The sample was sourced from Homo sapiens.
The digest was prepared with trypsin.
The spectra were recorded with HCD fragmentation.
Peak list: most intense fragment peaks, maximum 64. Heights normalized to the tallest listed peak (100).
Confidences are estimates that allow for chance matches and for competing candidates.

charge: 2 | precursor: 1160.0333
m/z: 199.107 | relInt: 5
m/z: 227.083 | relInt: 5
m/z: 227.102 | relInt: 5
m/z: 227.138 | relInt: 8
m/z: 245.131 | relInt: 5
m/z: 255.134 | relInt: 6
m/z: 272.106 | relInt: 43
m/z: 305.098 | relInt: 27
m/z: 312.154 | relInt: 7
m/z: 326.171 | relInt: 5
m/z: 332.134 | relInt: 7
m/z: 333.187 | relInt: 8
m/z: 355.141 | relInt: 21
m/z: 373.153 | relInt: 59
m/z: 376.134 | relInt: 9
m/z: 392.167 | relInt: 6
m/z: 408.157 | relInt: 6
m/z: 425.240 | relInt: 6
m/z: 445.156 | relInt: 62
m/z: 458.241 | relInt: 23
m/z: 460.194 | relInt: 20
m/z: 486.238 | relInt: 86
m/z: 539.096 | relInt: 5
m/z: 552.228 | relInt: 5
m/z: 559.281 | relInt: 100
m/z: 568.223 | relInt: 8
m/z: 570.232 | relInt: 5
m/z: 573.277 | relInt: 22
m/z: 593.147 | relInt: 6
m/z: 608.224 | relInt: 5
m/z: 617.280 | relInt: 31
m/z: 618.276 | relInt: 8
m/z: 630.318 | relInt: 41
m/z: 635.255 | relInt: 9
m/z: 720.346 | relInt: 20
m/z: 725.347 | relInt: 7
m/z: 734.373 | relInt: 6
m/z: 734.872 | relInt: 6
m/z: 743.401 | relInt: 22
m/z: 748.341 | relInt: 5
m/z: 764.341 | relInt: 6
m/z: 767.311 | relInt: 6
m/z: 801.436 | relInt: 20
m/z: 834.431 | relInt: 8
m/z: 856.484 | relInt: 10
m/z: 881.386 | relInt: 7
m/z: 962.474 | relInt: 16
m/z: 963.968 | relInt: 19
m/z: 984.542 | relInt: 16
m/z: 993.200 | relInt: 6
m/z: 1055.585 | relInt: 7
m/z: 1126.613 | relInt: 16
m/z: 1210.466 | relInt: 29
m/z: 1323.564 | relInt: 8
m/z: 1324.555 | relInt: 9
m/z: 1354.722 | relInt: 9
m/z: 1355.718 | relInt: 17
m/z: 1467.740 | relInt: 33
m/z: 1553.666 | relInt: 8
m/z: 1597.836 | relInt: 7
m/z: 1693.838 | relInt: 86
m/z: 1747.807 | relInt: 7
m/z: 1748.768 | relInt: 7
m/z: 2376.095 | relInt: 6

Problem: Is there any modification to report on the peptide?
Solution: Yes, the peptide has acetylation on the N-terminus.

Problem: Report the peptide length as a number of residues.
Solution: Length: 22 residues.

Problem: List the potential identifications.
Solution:
1. [Acetyl]-MMASYPEPEDAAGALLAPETGR (0.99)

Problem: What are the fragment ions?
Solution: 559.281 [y5], 1693.838 [y17], 445.156 [b4-H2O], 630.318 [y6], 1467.740 [y15], 305.098 [b2], 743.401 [y7], 984.542 [y10], 1126.613 [y12], 856.484 [y8], 376.134 [b3], 568.223 [int PEPED], 333.187 [y3], 1055.585 [y11], 734.872 [y15(2+) isotope], 734.373 [y15(2+)], 608.224 [b5-H2O], 227.102 [int PE], 199.107 [int PE-CO]

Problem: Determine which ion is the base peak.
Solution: It is y5 at m/z 559.281: the last 5 residues (PETGR), charge 1+.

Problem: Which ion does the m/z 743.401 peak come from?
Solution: m/z 743.401 represents y7, namely the last 7 residues (LAPETGR), charge 1+.

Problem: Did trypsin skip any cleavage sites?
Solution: Count: 0.

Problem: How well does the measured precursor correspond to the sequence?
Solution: A theoretical m/z of 1160.0352 puts the error at -1.7 ppm.